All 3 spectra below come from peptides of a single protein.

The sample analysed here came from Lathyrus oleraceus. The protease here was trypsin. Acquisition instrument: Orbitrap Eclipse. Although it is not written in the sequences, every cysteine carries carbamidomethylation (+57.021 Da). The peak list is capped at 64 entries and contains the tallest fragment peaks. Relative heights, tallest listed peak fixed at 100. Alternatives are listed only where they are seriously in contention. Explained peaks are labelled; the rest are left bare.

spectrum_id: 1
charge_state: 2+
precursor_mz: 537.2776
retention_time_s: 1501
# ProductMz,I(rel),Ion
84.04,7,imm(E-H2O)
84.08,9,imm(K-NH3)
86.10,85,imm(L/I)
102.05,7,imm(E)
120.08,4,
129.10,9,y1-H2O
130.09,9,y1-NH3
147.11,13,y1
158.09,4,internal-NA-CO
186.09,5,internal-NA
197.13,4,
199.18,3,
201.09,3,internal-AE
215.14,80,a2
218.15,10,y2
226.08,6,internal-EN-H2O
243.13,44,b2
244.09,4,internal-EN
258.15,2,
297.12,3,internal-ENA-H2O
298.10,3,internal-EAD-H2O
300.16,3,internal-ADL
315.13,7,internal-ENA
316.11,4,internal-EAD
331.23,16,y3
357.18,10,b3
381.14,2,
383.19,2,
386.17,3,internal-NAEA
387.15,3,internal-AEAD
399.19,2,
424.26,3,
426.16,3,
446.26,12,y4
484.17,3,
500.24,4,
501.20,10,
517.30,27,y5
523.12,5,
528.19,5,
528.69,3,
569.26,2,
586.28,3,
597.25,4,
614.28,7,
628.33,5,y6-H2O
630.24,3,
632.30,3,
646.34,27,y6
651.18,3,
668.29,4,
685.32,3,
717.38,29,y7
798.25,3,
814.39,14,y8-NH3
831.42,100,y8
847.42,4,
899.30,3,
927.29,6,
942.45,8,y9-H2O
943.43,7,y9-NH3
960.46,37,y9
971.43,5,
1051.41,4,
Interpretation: IENAEADLAK
Match probability: 0.99

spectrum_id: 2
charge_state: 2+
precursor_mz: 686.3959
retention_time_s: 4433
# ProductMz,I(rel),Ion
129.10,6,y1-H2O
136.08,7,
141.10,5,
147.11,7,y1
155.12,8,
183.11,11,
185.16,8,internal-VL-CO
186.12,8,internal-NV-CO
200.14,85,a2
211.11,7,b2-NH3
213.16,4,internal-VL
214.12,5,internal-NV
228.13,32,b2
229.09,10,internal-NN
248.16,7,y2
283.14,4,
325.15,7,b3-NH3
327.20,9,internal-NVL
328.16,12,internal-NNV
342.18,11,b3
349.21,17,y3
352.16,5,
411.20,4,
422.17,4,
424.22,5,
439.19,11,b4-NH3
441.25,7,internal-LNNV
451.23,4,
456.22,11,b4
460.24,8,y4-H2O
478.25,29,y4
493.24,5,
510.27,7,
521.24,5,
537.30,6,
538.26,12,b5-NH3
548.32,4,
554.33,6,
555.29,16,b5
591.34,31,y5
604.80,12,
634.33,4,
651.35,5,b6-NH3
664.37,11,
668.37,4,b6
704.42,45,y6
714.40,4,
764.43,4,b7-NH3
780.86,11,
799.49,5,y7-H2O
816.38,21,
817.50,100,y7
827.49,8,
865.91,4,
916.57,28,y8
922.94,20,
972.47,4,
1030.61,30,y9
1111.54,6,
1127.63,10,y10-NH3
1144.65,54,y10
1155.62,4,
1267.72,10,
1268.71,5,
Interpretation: NLNNVLLIETTK
Match probability: 0.99

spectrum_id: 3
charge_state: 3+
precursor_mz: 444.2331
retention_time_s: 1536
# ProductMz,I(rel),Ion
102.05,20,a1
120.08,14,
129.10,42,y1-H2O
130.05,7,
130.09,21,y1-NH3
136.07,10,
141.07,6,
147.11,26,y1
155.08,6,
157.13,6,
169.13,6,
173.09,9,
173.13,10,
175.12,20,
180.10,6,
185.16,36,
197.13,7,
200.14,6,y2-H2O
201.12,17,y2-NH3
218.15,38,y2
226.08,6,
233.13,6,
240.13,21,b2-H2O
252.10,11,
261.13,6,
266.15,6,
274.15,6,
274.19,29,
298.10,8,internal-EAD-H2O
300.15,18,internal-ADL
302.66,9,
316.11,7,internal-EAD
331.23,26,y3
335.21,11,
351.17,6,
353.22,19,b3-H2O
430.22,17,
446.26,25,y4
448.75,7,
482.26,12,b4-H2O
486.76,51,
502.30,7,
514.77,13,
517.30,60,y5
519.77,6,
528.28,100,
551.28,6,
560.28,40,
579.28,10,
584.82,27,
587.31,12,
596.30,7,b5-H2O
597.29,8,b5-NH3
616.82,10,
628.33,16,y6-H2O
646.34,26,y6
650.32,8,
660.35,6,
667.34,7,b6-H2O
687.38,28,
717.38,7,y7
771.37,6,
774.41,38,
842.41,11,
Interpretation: EKIENAEADLAK
Match probability: 0.99

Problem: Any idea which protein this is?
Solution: Uncharacterized protein (KIW84_064008, A0A9D4WBJ9, Pisum sativum).

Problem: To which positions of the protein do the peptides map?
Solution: NLNNVLLIETTK (38-49), EKIENAEADLAK (518-529), IENAEADLAK (520-529).

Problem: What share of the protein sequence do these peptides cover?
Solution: Sequence coverage: 24/686 residues, 3%.